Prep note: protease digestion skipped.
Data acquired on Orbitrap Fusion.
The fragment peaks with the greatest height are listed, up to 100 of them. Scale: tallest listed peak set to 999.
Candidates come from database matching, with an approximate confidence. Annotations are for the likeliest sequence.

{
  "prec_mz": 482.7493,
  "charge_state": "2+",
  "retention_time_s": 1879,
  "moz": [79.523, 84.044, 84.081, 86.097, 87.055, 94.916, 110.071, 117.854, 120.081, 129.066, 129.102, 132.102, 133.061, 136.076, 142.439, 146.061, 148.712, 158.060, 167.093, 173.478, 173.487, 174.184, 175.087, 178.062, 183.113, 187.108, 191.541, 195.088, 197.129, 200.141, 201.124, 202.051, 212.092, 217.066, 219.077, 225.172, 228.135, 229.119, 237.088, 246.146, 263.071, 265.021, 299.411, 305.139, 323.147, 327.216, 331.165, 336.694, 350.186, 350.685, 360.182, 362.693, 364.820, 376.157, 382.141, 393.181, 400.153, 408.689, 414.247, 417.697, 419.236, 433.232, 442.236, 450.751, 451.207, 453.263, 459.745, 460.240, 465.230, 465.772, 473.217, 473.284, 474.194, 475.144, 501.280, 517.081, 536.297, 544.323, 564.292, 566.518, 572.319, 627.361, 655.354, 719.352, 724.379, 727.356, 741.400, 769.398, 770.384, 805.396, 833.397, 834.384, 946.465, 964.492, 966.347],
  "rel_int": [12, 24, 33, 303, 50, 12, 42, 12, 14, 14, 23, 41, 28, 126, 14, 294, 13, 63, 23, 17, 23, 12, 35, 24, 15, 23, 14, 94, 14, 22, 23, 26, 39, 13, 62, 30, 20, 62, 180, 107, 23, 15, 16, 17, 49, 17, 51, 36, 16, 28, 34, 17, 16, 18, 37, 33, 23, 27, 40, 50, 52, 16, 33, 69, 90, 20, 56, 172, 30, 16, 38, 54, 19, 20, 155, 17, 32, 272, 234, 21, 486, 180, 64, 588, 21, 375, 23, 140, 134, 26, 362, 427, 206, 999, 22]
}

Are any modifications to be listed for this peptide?
Yes: oxidation on M7.

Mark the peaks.
86.10 (imm(L/I)) | 87.06 (imm(N)) | 132.10 (y1) | 228.14 (y2-H2O) | 229.12 (y2-NH3) | 246.15 (y2) | 327.22 (b3) | 360.18 (b7(2+)) | 376.16 (y3-NH3) | 393.18 (y3) | 408.69 (b8-NH3(2+)) | 414.25 (b4) | 450.75 (parent-CH4SO(2+)) | 473.28 (a5) | 501.28 (b5) | 544.32 (a6) | 572.32 (b6) | 655.35 (b7-CH4SO) | 719.35 (b7) | 769.40 (b8-CH4SO) | 805.40 (a8) | 833.40 (b8) | 964.49 (parent)

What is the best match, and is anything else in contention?
1. RLGSSAM[Oxidation]NI | very strong

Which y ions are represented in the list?
y1, y2 and y3.

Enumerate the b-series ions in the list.
b3, b4, b5, b6, b7 and b8.

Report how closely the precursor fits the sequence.
Error in ppm: +3.4 (calculated m/z 482.7477).